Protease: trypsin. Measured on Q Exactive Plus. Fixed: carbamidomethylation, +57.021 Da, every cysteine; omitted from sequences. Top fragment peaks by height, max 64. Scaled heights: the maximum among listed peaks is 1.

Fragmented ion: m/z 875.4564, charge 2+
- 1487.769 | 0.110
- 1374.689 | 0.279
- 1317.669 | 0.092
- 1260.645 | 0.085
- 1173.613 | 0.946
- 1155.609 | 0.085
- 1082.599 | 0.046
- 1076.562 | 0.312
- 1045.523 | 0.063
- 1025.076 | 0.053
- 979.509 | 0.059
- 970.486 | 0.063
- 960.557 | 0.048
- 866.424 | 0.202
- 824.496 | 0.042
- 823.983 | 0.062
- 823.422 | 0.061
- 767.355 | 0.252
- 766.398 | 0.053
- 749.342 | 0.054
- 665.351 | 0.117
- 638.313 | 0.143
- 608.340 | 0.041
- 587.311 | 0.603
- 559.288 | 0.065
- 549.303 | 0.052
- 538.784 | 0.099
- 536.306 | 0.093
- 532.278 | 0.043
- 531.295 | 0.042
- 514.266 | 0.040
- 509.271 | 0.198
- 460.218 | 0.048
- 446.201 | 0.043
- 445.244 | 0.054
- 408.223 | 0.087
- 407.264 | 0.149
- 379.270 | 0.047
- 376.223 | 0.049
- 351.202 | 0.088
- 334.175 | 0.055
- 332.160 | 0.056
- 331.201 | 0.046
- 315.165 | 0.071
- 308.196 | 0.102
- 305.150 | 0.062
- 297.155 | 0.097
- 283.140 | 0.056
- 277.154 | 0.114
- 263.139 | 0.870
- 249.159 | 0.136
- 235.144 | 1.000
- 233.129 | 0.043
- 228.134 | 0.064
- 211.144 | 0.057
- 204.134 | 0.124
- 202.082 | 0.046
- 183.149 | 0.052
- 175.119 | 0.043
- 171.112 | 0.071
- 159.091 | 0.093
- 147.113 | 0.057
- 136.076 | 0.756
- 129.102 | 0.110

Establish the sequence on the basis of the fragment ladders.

The precursor's neutral mass is 1748.898 Da, given m/z 875.4564 and charge 2+.

y series, C-terminal residue first, counted from water plus a proton (19.018):
y1 147.113: +128.095 = K
y2 204.134: +57.021 = G
y3 351.202: +147.068 = F
y4 408.223: +57.021 = G
y5 509.271: +101.048 = T
y6 638.313: +129.042 = E
y7 767.355: +129.042 = E
y8 866.424: +99.069 = V
y9 979.509: +113.085 = L/I
y10 1076.562: +97.053 = P
y11 1173.613: +97.051 = P
y12 1260.645: +87.032 = S
y13 1317.669: +57.024 = G
y14 1374.689: +57.020 = G
y15 1487.769: +113.080 = L/I
Intact peptide (MH+) less the final y ion: 262.14 = a gap that could be V + Y

b series, read from the N-terminus, beginning at a proton (1.007):
b2 263.139: +262.132 = a gap that could be V + Y
b3 376.223: +113.084 = L/I

Result: <262.132>LGGSPPLVEETGFGK, incomplete where a mass is shown. Read L as L or I.

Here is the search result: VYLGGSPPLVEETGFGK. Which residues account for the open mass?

VY weighs 262.132, for the gap of 262.132.
The peptide's calculated mass is 1748.899 Da.

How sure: 99%
Annotated peaks:
| m/z | ion |
|---|---|
| 147.113 | y(1) |
| 204.134 | y(2) |
| 351.202 | y(3) |
| 408.223 | y(4) |
| 509.271 | y(5) |
| 638.313 | y(6) |
| 767.355 | y(7) |
| 866.424 | y(8) |
| 979.509 | y(9) |
| 1076.562 | y(10) |
| 538.784 | y(10)^2 |
| 1173.613 | y(11) |
| 587.311 | y(11)^2 |
| 1260.645 | y(12) |
| 1317.669 | y(13) |
| 1374.689 | y(14) |
| 1487.769 | y(15) |
| 263.139 | b(2) |
| 376.223 | b(3) |
| 129.102 | y(1)-H2O |
| 334.175 | y(3)-NH3 |
| 749.342 | y(7)-H2O |
| 1155.609 | y(11)-H2O |
| 559.288 | b(6)-H2O |
| 235.144 | a(2) |
| 171.112 | int. LG |
| 183.149 | int. PL-CO |
| 202.082 | int. GGS |
| 211.144 | int. PL |
| 228.134 | int. LGG |
| 249.159 | int. YL-CO |
| 277.154 | int. YL |
| 308.196 | int. PPL |
| 315.165 | int. LGGS |
| 407.264 | int. PPLV |
| 536.306 | int. PPLVE |
| 665.351 | int. PPLVEE |
| 136.076 | imm Y |